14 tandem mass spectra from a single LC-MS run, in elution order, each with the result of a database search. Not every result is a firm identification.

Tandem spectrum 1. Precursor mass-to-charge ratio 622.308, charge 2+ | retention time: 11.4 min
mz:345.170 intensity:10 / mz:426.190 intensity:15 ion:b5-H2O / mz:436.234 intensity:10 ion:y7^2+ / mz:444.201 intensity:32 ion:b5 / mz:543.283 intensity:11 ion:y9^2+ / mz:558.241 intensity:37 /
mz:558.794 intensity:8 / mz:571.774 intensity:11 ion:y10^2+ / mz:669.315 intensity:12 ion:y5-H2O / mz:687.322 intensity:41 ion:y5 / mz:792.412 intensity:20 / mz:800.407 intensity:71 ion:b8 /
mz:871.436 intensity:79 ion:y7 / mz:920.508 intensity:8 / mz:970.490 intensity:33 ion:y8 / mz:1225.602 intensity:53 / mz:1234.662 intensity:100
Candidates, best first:
  TGDVALKDC(+57.02)HK, 99%
Backbone bonds with an ion: 7 of 10
Protein match: Mucin-like protein (P43SY_001114, A0AAD5LNI3)
Residues: 166-176
Order not shown by the fragments: K7-D8, C9-K11

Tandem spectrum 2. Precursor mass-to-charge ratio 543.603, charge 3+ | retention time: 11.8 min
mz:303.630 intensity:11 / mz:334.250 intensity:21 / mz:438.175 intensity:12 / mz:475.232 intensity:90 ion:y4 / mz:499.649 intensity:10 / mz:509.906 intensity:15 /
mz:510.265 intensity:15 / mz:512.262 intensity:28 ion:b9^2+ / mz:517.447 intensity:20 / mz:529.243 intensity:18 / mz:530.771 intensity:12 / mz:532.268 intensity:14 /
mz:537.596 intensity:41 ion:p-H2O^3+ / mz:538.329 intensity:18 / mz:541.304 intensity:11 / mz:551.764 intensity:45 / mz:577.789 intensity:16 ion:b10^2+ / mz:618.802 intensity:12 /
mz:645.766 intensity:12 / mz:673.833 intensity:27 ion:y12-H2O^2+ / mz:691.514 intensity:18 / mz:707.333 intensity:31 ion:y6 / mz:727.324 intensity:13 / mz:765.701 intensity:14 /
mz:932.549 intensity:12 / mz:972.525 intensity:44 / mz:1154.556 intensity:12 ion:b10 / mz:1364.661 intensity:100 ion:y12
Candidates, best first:
  TYKKDGTQTMPC(+57.02)AK, 90%
Backbone bonds with an ion: 4 of 13
Protein match: 1,3-beta-glucanosyltransferase (P43SY_004664, A0AAD5M1V6)
Residues: 212-225
Order not shown by the fragments: T1-Y2, K3-Q8, P11-K14

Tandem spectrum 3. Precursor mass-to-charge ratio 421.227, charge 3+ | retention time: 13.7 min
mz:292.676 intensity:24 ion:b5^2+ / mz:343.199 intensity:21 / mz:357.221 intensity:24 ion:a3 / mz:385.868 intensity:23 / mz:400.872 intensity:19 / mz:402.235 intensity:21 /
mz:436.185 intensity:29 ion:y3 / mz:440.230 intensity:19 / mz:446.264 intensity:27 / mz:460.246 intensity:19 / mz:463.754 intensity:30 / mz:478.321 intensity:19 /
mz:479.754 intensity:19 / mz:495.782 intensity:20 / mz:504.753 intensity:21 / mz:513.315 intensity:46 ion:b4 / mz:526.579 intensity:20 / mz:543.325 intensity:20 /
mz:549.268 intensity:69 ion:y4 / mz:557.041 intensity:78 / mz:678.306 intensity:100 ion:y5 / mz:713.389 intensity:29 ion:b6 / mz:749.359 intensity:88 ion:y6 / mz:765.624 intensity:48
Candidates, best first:
  RDLKAELC(+57.02)EK, 90%
Backbone bonds with an ion: 4 of 9
Protein match: protein-disulfide reductase (P43SY_005178, A0AAD5LJ82)
Residues: 94-103
Order not shown by the fragments: R1-K4, C8-K10

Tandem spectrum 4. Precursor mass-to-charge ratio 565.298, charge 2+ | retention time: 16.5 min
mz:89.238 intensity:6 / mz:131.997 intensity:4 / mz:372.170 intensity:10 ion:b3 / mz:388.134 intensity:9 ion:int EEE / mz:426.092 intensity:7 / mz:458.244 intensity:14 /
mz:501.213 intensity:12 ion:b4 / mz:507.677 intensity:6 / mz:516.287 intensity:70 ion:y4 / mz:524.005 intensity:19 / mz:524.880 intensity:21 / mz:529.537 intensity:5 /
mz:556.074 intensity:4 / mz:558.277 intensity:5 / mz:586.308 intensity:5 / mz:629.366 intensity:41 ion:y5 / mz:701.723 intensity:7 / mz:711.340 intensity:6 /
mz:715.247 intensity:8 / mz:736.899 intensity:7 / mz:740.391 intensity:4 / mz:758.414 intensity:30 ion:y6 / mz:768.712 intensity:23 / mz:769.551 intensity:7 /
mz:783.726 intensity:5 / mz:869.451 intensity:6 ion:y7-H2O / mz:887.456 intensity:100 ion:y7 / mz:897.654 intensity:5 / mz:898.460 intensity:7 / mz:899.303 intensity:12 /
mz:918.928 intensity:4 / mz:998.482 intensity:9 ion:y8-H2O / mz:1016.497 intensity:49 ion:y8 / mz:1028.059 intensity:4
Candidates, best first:
  LEEELQNVR, 95%
Backbone bonds with an ion: 5 of 8
Protein match: Uncharacterized protein (Poli38472_013202, A0A8K1C2L2)
Residues: 384-392
Order not shown by the fragments: Q6-R9

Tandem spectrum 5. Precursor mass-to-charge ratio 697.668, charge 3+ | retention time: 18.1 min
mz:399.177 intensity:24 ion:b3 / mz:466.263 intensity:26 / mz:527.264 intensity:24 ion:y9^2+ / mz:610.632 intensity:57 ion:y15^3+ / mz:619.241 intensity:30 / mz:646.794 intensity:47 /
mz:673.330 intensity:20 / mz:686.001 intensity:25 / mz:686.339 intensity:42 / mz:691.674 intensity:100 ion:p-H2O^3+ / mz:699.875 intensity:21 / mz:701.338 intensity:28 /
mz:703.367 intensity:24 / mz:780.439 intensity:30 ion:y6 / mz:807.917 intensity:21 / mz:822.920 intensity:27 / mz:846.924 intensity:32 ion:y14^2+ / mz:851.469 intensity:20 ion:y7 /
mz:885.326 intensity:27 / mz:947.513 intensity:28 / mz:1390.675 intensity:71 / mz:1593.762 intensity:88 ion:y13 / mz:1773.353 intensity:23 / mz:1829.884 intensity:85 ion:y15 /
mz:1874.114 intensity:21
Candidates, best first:
  FNHVEFYTSDATNVYKR, 90%
Backbone bonds with an ion: 6 of 16
Protein match: 4-hydroxyphenylpyruvate dioxygenase (P43SY_003425, A0AAD5LL67)
Residues: 46-62
Order not shown by the fragments: F1-N2, E5-T8, S9-D10, T12-R17

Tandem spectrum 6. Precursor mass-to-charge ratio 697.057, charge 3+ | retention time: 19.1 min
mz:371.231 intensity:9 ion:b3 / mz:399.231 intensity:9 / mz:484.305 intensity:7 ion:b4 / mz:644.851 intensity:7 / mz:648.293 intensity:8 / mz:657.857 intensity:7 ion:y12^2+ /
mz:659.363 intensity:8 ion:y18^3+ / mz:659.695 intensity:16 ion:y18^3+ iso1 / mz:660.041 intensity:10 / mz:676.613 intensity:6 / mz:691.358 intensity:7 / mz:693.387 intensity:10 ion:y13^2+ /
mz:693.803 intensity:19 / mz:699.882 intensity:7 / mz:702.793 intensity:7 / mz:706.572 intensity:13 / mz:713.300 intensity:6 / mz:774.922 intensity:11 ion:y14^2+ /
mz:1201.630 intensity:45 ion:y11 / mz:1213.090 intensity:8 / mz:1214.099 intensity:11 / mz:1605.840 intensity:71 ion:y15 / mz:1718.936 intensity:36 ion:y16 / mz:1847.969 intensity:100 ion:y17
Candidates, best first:
  IKELGYALPAVAEPKGNYR, 90%
Backbone bonds with an ion: 8 of 18
Protein match: Endoribonuclease L-PSP/chorismate mutase-like domain-containing protein (P43SY_005831, A0AAD5LQT4)
Residues: 24-42
Order not shown by the fragments: P9-R19

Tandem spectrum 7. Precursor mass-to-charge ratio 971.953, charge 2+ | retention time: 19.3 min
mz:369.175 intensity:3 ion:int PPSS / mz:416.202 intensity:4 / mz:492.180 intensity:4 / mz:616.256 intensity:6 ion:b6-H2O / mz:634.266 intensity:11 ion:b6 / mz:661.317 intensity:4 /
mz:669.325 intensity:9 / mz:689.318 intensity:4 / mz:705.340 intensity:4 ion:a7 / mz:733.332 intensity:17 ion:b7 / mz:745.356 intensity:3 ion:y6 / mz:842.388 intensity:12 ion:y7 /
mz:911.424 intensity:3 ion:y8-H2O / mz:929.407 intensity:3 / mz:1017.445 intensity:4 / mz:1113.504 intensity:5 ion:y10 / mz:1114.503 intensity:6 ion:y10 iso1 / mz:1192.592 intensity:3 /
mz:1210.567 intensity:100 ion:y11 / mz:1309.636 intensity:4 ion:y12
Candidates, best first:
  AAGWTM(+15.99)VPPSSPPTDEQR, 85%
  something else, 15%
Backbone bonds with an ion: 5 of 17
Protein match: Elicitin (P43SY_003512, A0AAD5L9D0)
Residues: 46-63
Order not shown by the fragments: A1-M6, P9-S11, P13-R18

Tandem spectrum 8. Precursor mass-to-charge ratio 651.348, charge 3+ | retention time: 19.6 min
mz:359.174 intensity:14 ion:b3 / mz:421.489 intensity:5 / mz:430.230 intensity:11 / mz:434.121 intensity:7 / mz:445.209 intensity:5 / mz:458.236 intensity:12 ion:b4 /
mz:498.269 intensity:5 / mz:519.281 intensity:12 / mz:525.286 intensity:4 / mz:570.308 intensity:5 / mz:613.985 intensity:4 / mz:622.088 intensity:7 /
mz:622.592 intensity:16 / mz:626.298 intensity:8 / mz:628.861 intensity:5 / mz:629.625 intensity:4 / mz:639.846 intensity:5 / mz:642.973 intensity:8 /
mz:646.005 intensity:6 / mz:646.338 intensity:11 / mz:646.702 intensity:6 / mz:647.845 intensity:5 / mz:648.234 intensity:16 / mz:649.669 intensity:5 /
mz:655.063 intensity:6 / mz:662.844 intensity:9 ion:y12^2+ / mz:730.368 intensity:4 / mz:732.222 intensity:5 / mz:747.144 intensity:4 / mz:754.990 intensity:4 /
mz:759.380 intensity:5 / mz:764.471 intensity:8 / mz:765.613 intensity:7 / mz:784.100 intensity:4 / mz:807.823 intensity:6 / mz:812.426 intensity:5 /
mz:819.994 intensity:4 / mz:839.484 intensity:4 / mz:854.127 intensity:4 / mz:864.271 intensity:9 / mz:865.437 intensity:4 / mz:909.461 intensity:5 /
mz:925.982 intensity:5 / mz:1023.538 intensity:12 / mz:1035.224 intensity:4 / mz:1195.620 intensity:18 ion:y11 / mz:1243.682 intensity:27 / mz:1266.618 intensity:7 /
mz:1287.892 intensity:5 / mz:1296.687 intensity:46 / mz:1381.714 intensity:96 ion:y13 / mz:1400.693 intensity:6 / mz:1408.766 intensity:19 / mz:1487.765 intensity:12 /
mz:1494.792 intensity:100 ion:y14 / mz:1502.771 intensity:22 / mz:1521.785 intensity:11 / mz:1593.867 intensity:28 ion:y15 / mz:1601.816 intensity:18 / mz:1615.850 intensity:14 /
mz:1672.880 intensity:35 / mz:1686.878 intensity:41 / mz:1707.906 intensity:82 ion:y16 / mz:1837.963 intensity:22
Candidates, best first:
  IMNVIGEPVDERGPINAK, 85%
  something else, 15%
Backbone bonds with an ion: 6 of 17
Order not shown by the fragments: I1-M2, P8-K18

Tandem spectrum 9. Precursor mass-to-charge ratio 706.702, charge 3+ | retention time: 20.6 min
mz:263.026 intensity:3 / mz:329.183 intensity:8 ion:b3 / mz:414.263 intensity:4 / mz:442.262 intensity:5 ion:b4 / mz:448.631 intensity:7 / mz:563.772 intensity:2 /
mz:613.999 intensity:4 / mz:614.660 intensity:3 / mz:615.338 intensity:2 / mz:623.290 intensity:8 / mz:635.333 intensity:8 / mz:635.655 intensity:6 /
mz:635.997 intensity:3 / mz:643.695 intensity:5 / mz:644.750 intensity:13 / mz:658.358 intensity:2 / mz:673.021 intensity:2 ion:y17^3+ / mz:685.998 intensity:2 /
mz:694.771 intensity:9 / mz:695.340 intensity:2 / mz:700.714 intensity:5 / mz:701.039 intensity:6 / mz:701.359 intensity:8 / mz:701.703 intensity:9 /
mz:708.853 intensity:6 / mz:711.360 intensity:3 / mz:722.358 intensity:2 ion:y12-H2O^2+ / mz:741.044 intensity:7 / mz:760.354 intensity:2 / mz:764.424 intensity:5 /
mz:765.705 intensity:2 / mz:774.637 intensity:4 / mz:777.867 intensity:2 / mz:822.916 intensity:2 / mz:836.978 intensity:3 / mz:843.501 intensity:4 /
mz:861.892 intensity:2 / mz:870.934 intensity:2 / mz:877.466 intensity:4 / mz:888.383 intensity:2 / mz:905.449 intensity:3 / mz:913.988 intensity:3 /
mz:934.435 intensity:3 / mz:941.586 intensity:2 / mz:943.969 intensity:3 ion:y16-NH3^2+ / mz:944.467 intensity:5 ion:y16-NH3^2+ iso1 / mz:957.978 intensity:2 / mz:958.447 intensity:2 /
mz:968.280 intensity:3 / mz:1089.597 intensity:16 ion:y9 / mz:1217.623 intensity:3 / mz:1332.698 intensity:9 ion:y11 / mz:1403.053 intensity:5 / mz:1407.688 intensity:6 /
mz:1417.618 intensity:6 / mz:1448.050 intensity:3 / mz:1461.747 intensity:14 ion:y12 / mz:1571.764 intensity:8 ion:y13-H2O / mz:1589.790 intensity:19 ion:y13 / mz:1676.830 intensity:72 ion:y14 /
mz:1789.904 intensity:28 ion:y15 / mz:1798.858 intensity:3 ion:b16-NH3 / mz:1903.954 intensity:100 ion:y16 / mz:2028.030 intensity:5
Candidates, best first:
  TINLSQENEPDIYNAIKR, 90%
Backbone bonds with an ion: 8 of 17
Protein match: phosphoenolpyruvate carboxykinase (ATP) (P43SY_008437, A0AAD5LW72)
Residues: 312-329
Order not shown by the fragments: N8-E9, P10-R18

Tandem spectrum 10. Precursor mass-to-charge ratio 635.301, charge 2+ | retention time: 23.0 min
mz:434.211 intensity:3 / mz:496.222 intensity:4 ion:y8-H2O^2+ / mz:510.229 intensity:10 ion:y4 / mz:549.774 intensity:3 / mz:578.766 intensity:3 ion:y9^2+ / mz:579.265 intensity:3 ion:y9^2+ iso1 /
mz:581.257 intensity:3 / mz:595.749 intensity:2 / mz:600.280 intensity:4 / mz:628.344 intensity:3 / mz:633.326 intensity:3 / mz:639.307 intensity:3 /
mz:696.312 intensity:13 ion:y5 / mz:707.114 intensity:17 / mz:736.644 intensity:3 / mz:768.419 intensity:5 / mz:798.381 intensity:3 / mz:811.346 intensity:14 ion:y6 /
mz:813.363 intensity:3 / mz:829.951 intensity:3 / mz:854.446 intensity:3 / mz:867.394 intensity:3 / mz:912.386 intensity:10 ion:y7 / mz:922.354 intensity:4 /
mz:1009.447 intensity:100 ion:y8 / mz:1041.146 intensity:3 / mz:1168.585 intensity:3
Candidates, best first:
  LFPTDWGYDR, 99%
Backbone bonds with an ion: 6 of 9
Order not shown by the fragments: G7-R10

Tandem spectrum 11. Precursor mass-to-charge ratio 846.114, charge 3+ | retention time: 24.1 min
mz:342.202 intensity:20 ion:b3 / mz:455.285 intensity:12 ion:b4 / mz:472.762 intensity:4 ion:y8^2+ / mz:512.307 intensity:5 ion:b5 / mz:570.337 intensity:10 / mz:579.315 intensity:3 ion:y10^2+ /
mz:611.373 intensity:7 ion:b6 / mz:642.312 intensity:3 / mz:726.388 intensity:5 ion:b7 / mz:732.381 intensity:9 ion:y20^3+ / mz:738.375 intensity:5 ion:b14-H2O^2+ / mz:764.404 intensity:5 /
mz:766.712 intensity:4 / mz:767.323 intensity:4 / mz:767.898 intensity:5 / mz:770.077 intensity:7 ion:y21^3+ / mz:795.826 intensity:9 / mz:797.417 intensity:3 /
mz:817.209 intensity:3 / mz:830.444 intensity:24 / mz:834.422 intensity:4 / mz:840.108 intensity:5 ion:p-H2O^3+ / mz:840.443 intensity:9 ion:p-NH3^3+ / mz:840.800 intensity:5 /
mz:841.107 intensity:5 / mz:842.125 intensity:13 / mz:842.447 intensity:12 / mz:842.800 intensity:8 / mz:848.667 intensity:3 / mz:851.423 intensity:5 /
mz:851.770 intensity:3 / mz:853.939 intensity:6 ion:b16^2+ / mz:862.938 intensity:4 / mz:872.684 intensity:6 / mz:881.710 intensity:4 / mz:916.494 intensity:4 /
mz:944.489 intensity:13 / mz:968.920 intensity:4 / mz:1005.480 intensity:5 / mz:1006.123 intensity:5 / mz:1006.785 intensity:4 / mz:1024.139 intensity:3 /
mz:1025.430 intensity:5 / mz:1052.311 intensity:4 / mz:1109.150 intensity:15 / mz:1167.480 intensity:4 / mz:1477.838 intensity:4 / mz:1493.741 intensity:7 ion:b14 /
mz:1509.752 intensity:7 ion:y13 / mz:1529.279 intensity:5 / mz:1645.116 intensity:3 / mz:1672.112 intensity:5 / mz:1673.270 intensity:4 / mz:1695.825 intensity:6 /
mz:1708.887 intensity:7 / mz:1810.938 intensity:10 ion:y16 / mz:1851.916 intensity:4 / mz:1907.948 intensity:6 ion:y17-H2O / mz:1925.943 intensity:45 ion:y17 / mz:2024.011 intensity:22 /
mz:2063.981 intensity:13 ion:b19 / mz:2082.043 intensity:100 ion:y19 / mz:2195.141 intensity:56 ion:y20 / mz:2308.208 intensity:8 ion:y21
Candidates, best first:
  DLLLGVDSTISHQNVNPYPKGIR, 90%
Backbone bonds with an ion: 12 of 22
Order not shown by the fragments: D1-L2, S8-I10, S11-Q13, P17-P19, K20-R23

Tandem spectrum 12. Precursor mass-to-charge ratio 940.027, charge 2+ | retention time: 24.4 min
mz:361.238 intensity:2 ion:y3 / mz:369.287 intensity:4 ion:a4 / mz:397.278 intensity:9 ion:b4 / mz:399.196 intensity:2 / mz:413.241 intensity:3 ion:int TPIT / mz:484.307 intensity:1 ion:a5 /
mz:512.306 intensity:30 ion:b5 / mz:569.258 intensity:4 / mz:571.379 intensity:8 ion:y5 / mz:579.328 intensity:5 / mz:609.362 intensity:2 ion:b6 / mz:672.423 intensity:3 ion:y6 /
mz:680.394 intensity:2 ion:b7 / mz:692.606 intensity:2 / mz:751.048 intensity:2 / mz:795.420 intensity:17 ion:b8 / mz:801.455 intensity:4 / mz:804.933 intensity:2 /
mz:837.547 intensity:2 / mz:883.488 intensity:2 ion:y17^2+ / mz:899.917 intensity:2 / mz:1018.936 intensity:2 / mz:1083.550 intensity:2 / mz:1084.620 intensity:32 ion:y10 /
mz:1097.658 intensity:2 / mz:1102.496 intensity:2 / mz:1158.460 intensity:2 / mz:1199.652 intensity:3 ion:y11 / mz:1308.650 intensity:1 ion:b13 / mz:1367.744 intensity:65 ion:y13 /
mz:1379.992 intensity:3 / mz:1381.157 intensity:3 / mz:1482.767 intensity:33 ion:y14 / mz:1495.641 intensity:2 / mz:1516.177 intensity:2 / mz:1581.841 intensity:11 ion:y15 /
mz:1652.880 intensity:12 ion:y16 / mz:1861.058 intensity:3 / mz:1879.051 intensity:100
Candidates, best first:
  ILAVDPADPSVETPITIK, 99%
Backbone bonds with an ion: 11 of 17
Protein match: Glycoside hydrolase family 5 domain-containing protein (P43SY_007105, A0AAD5L964)
Residues: 42-59
Order not shown by the fragments: P9-E12, P14-I15, T16-K18

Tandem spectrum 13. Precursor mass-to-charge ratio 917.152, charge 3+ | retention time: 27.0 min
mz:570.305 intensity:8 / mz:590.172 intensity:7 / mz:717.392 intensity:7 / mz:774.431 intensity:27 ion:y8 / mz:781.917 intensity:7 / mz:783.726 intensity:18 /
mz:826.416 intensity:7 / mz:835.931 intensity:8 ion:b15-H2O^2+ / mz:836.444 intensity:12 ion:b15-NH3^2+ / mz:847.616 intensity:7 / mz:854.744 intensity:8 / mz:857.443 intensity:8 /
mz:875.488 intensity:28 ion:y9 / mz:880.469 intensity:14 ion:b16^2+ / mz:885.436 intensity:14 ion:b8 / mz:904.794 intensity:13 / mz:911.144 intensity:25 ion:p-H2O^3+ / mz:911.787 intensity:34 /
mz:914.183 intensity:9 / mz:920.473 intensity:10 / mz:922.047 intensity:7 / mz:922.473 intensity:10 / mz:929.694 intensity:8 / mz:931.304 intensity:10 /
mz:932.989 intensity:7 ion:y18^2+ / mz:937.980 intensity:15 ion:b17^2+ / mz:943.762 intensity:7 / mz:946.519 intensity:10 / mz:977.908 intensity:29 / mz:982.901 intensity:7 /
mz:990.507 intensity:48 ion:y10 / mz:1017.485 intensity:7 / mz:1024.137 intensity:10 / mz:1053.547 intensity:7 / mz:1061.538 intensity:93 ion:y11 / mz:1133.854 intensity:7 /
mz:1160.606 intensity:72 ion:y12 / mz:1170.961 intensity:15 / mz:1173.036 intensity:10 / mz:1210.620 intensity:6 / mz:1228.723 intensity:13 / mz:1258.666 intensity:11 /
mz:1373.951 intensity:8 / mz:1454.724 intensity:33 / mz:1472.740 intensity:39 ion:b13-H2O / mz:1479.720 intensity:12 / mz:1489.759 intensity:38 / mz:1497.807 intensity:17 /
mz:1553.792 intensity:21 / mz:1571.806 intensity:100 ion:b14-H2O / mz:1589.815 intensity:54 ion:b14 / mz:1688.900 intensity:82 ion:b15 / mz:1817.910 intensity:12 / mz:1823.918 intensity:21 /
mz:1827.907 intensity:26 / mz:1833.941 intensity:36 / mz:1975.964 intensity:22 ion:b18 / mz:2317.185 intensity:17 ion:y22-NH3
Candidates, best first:
  EASQLDQLKQFTTVVADTGDIASIAK, 60%
  something else, 40%

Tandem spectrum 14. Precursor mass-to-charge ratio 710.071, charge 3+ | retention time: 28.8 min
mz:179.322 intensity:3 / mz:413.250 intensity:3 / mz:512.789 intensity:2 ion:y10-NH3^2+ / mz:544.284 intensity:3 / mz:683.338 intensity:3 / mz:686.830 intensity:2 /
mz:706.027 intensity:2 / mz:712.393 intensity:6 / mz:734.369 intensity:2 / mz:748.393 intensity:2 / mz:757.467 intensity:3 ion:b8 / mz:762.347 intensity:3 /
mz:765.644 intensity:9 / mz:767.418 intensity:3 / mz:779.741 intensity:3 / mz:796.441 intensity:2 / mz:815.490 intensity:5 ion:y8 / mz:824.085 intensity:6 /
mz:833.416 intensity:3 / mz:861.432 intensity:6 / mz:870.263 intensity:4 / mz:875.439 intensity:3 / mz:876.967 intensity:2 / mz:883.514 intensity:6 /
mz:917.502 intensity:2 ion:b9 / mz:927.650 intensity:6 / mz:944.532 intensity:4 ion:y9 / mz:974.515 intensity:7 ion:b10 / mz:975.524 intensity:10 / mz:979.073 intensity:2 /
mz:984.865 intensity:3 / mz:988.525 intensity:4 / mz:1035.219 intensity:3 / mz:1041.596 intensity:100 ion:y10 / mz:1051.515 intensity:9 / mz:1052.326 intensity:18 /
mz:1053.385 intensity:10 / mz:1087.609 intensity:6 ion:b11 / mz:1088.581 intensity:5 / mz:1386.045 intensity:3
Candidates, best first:
  LIVGGFGLC(+57.02)GIPENSIAALVK, 90%
Backbone bonds with an ion: 6 of 20
Order not shown by the fragments: L1-L8, N14-K21

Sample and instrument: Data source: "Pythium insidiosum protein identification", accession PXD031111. Derived from Pythium sp. PV So7. Experimental condition: strain: Pi-S; material: cell-free culture filtrate; medium: Sabouraud dextrose broth; time: 7 days; treatment: 37 °C (body temperature). Proteins were cut into peptides with trypsin. Instrument: Bruker Daltonics micrOTOF series.